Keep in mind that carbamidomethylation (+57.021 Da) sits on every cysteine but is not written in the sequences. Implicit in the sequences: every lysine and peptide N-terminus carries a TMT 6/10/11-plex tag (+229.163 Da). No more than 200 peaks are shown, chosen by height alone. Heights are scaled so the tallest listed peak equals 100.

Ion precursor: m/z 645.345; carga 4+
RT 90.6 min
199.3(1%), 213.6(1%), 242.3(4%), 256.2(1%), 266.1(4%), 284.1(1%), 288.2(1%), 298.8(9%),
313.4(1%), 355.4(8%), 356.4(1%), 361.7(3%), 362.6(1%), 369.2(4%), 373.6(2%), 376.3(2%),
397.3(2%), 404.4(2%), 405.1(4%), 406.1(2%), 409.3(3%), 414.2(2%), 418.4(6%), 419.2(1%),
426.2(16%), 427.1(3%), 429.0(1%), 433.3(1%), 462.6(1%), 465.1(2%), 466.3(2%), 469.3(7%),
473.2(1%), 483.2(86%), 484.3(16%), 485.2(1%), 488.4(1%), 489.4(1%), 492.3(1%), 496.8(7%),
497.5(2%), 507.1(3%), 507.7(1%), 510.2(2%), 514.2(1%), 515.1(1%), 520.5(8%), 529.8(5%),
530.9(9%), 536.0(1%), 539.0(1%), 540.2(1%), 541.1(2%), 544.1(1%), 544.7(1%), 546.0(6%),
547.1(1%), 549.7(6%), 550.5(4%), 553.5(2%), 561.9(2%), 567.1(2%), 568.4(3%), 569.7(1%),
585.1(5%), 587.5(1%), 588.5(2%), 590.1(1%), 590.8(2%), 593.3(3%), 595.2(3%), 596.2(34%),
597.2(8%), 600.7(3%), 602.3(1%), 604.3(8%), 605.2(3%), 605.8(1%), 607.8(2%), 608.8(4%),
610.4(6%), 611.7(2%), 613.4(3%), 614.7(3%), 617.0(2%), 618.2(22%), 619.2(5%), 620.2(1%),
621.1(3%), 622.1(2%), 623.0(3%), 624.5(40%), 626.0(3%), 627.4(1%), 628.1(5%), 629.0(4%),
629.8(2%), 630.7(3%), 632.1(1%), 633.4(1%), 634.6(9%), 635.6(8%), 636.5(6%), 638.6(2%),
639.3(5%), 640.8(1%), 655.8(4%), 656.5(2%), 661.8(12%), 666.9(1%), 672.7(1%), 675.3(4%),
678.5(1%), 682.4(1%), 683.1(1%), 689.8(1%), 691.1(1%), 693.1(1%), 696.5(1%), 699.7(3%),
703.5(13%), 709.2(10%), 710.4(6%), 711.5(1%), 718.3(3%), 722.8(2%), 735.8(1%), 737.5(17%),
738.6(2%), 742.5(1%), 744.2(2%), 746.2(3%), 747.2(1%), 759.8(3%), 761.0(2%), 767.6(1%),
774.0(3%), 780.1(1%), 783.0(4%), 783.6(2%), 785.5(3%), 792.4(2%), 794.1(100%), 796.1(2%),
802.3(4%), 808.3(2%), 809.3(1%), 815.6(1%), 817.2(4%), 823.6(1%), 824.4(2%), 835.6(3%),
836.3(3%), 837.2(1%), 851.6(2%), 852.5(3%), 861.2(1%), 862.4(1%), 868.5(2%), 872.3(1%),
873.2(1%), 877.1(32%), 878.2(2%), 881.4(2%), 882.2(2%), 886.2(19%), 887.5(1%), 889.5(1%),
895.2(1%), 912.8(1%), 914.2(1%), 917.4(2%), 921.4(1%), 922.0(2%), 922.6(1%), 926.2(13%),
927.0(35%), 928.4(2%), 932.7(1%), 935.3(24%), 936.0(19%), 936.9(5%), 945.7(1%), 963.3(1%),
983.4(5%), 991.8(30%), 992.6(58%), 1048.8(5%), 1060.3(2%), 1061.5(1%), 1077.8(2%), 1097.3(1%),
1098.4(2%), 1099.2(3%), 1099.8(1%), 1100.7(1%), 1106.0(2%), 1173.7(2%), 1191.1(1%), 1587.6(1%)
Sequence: SASAEAANEIHYIPSVLIGGHGR (prob. 0.99)
Molecular formula: C110[13C]4H181N32[15N]O35; Monoisotopic mass: 2577.3502 Da; Intensity explained: 49%; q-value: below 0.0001; Protein match: Astrotactin-1 (Astn1, Q61137); Taxon: Mus musculus; Precursor neutral mass: 2577.351 Da
What each peak is:
y6 2+ 298.8
y3 369.2
y4 426.2
y4 13C 427.1
y5 483.2
y5 13C 484.3
b9 2+ 530.9
y11 2+ 553.5
y6 596.2
y6 13C 597.2
y12 2+ 634.6
b5 675.3
y13 2+ 703.5
y7 709.2
b12 2+ 737.5
b13 2+ 794.1
y15 2+ 824.4
b15-H2O 2+ 877.1
y16 2+ 881.4
b15 2+ 886.2
b16 2+ 935.3
b17 2+ 991.8
y10 992.6

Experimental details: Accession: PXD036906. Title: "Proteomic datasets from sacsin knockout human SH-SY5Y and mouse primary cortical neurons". Taxonomy: Mus musculus. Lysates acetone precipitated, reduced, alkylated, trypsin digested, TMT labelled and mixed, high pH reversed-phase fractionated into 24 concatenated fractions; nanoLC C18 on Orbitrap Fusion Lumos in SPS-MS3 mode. The peptides come from proteins digested with trypsin. The spectra were recorded with CID fragmentation. Fragment m/z values are accurate only to about 0.5.